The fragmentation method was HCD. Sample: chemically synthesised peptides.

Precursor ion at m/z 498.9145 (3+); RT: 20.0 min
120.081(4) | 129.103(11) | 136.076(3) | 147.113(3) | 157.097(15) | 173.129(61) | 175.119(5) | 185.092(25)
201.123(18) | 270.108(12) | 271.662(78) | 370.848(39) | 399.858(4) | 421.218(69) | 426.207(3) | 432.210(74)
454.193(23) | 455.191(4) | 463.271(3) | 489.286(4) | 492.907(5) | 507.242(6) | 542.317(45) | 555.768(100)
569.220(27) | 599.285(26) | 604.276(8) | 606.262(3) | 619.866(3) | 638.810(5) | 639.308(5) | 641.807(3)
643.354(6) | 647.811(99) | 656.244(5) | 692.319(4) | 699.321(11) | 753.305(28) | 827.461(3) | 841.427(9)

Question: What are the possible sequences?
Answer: SLPSPGDPSDPGGRR
Probability correct: 99%
Runners-up: none

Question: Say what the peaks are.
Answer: y1 175.119; y5 542.317; y5^2 271.662; y8 841.427; y8^2 421.218; y10^2 507.242; y11^2 555.768; y12^2 599.285; y12^3 399.858; y13^2 647.811; y13^3 432.210; b2 201.123; y13-H2O^2 638.810; a2 173.129; precursor-H2O^3 492.907; int. PS-CO 157.097; int. PS 185.092; int. PGD 270.108; int. PSPGD 454.193; int. PGDPSD 569.220; y13-H2O^2 M+1 639.308